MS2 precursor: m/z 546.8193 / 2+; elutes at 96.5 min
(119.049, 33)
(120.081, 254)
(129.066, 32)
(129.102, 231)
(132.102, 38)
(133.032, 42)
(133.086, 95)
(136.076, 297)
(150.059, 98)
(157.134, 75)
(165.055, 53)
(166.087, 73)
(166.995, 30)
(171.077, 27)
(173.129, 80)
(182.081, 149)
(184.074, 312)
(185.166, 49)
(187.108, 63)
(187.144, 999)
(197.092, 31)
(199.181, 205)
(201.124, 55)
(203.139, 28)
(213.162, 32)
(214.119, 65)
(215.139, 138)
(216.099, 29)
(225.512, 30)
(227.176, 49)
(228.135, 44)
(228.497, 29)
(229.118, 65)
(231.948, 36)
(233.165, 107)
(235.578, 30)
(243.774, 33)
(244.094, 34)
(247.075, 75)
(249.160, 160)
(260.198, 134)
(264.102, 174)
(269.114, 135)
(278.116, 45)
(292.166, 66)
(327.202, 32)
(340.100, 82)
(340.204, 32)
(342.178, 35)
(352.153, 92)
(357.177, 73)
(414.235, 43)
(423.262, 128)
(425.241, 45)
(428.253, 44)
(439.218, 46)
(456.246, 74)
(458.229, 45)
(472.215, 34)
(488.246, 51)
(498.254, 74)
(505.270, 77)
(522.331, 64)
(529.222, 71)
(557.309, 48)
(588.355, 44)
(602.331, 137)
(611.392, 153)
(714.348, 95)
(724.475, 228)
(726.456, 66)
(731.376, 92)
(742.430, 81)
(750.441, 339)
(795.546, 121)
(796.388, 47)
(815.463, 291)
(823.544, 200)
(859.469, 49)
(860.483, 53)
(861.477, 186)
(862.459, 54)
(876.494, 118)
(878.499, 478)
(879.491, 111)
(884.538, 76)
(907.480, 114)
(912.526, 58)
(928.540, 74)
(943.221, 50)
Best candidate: TLQDIVYKL - 0.99
PTMs: none
Error: +1.3 ppm
Bond coverage: 7 of 8
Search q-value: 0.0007
Order not shown by the fragments: T1-L2
Ions assigned: y1 (132.102) | y2 (260.198) | y3 (423.262) | y4 (522.331) | y6 (750.441) | y7 (878.499) | b2 (215.139) | b4 (458.229) | y7-H2O (860.483) | y7-NH3 (861.477) | a2 (187.144) | int LQD (357.177) | int QDIV (456.246) | Imm-Y (136.076)

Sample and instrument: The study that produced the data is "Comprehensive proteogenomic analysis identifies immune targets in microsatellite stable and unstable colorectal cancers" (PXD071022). In terms of species, the sample is from Homo sapiens. Sample conditions: material: primary tumor tissue (colon); clinical group: colorectal adenocarcinoma; extract: HLA class I peptides (W6/32 immunoprecipitation). Undigested sample; no protease applied. MS used: Orbitrap Ascend.